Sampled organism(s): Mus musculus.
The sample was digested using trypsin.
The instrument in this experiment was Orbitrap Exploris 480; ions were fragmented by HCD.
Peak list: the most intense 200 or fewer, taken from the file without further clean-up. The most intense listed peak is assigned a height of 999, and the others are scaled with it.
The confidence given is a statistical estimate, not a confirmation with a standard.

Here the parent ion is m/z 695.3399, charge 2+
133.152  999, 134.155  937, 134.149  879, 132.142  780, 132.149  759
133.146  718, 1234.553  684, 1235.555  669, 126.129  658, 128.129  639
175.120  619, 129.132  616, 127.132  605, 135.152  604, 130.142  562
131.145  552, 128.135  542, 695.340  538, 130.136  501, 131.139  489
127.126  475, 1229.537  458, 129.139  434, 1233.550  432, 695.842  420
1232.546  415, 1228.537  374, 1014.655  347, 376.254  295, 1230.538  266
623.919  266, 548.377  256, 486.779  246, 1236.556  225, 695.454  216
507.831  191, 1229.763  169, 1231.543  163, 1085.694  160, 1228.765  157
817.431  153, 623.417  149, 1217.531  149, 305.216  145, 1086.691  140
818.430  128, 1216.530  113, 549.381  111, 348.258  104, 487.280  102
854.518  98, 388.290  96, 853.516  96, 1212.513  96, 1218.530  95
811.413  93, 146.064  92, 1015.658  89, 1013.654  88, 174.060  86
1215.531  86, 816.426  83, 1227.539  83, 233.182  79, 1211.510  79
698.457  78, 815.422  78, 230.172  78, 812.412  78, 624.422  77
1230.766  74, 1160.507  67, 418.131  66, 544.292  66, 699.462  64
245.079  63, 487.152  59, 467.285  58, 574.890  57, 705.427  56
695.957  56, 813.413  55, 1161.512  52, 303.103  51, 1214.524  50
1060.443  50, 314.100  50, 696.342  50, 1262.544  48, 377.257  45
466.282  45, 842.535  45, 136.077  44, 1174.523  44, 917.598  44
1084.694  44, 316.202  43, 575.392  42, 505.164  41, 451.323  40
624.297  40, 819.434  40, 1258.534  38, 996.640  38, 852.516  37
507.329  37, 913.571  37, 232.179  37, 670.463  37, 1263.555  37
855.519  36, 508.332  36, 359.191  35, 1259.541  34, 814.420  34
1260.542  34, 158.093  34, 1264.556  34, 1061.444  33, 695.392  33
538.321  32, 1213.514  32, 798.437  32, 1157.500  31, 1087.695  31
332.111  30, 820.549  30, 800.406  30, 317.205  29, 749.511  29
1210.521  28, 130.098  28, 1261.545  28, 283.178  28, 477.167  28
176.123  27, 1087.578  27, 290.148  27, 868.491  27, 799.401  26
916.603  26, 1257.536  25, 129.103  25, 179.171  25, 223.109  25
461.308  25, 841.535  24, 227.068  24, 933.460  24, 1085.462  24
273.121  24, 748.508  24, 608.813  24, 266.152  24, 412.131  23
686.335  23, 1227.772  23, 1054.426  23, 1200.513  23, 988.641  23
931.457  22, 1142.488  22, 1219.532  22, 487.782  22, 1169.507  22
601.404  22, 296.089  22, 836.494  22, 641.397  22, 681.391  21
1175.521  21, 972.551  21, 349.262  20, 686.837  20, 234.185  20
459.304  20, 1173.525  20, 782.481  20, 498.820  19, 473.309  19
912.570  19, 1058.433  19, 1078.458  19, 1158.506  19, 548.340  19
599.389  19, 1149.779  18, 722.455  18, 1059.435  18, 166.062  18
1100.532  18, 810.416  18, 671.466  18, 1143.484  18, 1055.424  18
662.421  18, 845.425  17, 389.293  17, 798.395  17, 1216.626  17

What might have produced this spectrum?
{"(ac)-MEDSYK(tmtpro)DR": "confident, 99%"}

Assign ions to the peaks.
126.129: reporter, 127.126: reporter, 127.132: reporter, 128.129: reporter, 128.135: reporter, 129.132: reporter, 129.139: reporter, 130.136: reporter, 130.142: reporter, 131.139: reporter, 131.145: reporter, 132.142: reporter, 132.149: reporter, 133.146: reporter, 133.152: reporter, 134.149: reporter, 134.155: reporter, 135.152: reporter, 136.077: imm(Y), 146.064: a1, 158.093: y1-NH3, 174.060: b1, 175.120: y1, 176.123: y1 M+1, 273.121: y2-NH3, 290.148: y2, 303.103: b2, 305.216: intact tag, 418.131: b3, 477.167: a4, 486.779: y5(2+), 487.152: b4-H2O, 487.280: y5(2+) M+1, 487.782: y5(2+) M+2, 505.164: b4, 544.292: y6(2+), 608.813: y7(2+), 686.335: precursor-H2O(2+), 686.837: precursor-H2O(2+) M+1, 695.340: precursor(2+), 695.842: precursor(2+) M+1, 696.342: precursor(2+) M+2, 705.427: y3-NH3, 722.455: y3, 868.491: y4-NH3, 972.551: y5, 1087.578: y6, 1100.532: b6, 1216.626: y7